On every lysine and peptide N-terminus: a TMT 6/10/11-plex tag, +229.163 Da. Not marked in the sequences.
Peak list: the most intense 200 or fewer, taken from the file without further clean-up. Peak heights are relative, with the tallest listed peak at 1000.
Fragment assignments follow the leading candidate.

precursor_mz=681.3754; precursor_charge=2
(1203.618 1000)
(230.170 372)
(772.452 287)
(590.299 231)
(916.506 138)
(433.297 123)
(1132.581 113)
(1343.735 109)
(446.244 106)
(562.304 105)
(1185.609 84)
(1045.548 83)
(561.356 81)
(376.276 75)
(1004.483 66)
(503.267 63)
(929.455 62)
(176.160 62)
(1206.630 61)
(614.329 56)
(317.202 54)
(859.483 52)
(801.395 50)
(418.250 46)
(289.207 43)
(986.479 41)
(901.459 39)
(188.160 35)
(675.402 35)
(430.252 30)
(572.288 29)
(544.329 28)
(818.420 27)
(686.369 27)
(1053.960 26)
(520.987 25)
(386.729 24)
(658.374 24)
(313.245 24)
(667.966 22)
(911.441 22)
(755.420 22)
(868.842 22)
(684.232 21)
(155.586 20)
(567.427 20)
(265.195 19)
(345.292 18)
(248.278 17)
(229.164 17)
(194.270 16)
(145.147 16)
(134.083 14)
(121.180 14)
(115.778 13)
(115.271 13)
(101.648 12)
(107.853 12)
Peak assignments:
- 376.28: y1 +K
- 433.30: y2 +G
- 561.36: y3 +Q
- 675.40: y4 +N
- 772.45: y5 +P
- 386.73: y5^2+
- 859.48: y6 +S
- 916.51: y7 +G
- 1045.55: y8 +E
- 317.20: b1 +S
- 446.24: b2 +E
- 503.27: b3 +G
- 590.30: b4 +S
- 801.40: b6 +PN
- 929.46: b7 +Q
- 986.48: b8 +G
- 544.33: y3-NH3
- 658.37: y4-NH3
- 755.42: y5-NH3
- 572.29: b4-H2O
- 911.44: b7-H2O
- 289.21: a1
- 418.25: a2
- 562.30: a4
- 901.46: a7
- 230.17: intact tag
Leading candidate: SEGSPNQGK (almost certain, 99%)
Monoisotopic mass: 1360.7352 Da
Mass error: +0.7 ppm
Intensity explained: 52%
Backbone bonds with an ion: 8 of 8
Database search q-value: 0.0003
Residues whose order the peaks leave open: none

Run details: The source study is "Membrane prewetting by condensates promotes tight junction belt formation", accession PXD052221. The origin of the sample is Canis lupus familiaris. The sample: strain: MDCK-II. Digestion: trypsin. The instrument was Orbitrap Fusion Lumos.